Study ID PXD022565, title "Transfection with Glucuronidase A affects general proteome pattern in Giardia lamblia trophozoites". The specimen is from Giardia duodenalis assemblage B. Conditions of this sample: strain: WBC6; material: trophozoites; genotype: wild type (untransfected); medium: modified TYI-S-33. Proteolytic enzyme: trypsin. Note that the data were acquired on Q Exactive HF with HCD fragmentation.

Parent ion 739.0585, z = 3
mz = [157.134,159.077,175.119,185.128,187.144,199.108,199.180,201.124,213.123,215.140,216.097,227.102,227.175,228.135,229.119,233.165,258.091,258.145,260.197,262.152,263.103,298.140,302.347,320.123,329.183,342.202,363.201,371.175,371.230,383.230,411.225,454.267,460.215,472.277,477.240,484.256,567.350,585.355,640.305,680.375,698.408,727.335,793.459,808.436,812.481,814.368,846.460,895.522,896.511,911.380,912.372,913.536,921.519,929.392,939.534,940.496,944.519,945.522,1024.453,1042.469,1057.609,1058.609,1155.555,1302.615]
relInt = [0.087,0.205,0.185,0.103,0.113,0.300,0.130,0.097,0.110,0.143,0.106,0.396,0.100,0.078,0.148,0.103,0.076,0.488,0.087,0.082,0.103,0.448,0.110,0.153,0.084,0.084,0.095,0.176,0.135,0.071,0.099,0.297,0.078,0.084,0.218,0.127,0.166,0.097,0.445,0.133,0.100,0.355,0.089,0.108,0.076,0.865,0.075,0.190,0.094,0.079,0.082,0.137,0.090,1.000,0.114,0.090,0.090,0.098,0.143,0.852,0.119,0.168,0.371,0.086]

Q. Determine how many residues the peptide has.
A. The peptide is 20 residues long.

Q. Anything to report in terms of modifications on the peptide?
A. No.

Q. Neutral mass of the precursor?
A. It comes to 2214.154 Da, via (m/z − 1.00728) × 3.

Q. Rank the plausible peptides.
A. TGVITILNTFILDSSYNTSR
Match probability: 99%

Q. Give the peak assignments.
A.
m/z 929.39: y8
m/z 814.37: y7
m/z 1042.47: y9
m/z 258.15: b3
m/z 640.31: y5
m/z 1155.56: y10
m/z 727.34: y6
m/z 454.27: b5-18
m/z 477.24: y4
m/z 159.08: b2
m/z 895.52: b9-18
m/z 175.12: y1
m/z 567.35: b6-18
m/z 229.12: LD internal
m/z 215.14: IT internal
m/z 1024.45: y9-18
m/z 913.54: b9
m/z 371.23: b4
m/z 199.18: IL-28 internal
m/z 187.14: IT-28 internal
m/z 216.10: NT internal
m/z 227.18: IL internal
m/z 585.36: b6
m/z 201.12: LD-28 internal
m/z 363.20: y3
m/z 896.51: b9-17
m/z 1302.62: y11
m/z 472.28: b5
m/z 342.20: ILD internal
m/z 329.18: LNT internal
m/z 262.15: y2
m/z 912.37: y8-17
m/z 911.38: y8-18
m/z 228.14: LN internal
m/z 460.22: y4-17
m/z 812.48: b8